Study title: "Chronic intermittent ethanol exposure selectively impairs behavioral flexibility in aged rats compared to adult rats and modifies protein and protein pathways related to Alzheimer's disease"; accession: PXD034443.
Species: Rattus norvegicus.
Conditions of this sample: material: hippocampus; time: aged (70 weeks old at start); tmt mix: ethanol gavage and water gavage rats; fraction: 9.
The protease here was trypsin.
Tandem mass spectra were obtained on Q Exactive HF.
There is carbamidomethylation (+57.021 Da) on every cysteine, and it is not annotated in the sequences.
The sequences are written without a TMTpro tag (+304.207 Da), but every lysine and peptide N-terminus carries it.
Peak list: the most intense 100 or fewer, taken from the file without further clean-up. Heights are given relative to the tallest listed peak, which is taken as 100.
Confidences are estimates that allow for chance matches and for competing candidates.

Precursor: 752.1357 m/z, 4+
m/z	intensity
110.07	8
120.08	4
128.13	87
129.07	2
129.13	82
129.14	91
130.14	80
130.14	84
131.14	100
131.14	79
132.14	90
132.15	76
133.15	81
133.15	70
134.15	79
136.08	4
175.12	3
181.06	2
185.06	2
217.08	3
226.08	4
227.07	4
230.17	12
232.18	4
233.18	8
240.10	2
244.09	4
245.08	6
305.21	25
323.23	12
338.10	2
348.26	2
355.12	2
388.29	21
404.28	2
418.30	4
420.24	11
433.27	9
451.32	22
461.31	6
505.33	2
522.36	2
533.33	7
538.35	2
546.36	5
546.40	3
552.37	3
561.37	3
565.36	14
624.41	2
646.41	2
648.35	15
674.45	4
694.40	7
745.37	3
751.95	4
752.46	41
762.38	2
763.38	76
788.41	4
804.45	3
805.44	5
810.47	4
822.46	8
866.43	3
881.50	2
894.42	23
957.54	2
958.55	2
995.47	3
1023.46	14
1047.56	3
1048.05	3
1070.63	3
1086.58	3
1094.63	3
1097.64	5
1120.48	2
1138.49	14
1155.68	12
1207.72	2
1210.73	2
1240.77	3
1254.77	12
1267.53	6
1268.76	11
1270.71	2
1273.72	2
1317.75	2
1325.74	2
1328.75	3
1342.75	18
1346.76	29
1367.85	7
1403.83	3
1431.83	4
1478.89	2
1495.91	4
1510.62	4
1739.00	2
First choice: DLDDMEDENEQLKQENK
ID confidence: almost certain, 99%
Competing matches: none in contention
PTMs: only the fixed ones
Elemental formula: C107[13C]21H208N26[15N]6O47S
Precursor error: +0.7 ppm
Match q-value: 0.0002
Protein: PRKC apoptosis WT1 regulator protein (Pawr, Q62627)
Residues: 305-321
Organism: Rattus norvegicus
Neutral mass: 3004.514 Da
Order taken from the database: N9-E10
Explained peaks: 128.13 is reporter ion, 129.13 is reporter ion, 129.14 is reporter ion, 130.14 is reporter ion, 130.14 is reporter ion, 131.14 is reporter ion, 131.14 is reporter ion, 132.14 is reporter ion, 132.15 is reporter ion, 133.15 is reporter ion, 133.15 is reporter ion, 134.15 is reporter ion, 217.08 is int ED-CO, 226.08 is int EN-H2O, 227.07 is int ED-H2O, 244.09 is int EN, 245.08 is int ED, 305.21 is cleaved tag, 420.24 is b1, 451.32 is y1, 505.33 is a2, 533.33 is b2, 546.40 is int LK, 561.37 is int KQ, 565.36 is y2, 648.35 is b3, 674.45 is int QLK, 694.40 is y3, 745.37 is b4-H2O, 763.38 is b4, 804.45 is y4-H2O, 805.44 is y4-NH3, 822.46 is y4, 866.43 is a5, 894.42 is b5, 995.47 is a6, 1023.46 is b6, 1047.56 is y12-H2O++, 1120.48 is b7-H2O, 1138.49 is b7, 1254.77 is y5, 1267.53 is b8, 1367.85 is y6, 1478.89 is y7-NH3, 1495.91 is y7, 1510.62 is b10, 1739.00 is y9